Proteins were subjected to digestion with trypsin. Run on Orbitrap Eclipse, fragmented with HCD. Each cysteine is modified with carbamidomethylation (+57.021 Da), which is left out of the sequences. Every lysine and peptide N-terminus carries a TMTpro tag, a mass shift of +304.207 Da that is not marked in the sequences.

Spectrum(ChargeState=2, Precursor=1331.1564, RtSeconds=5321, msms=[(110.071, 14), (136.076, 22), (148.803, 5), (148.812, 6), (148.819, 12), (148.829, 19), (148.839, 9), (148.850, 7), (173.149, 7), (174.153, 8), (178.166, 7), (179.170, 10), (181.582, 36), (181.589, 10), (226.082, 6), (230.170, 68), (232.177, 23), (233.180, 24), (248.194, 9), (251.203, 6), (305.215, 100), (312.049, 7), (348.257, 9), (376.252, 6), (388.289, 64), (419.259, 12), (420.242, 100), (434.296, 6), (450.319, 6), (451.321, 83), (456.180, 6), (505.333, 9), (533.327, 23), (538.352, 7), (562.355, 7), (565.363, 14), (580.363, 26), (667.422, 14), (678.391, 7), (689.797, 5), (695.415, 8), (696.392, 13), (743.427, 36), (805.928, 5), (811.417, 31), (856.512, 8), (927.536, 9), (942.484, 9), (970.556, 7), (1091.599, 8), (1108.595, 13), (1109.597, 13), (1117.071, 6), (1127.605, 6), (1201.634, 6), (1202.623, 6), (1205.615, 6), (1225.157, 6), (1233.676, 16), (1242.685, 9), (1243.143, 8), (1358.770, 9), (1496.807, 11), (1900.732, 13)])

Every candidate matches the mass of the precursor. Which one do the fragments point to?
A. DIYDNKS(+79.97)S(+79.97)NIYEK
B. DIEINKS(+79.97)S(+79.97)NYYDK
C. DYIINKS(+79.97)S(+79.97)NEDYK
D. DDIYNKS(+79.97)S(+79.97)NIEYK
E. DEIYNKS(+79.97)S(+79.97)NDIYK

Which one? A, DIYDNKS(+79.97)S(+79.97)NIYEK. Number of matched b and y ions: 9 for A, 3 for B, 3 for C, 6 for D and 2 for E.

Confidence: 0.99
Labelled peaks: 451.321 -> y1 | 580.363 -> y2 | 743.427 -> y3 | 856.512 -> y4 | 970.556 -> y5 | 420.242 -> b1 | 533.327 -> b2 | 696.392 -> b3 | 811.417 -> b4 | 434.296 -> y1-17 | 562.355 -> y2-18 | 505.333 -> a2 | 136.076 -> Y immonium | 305.215 -> tag ion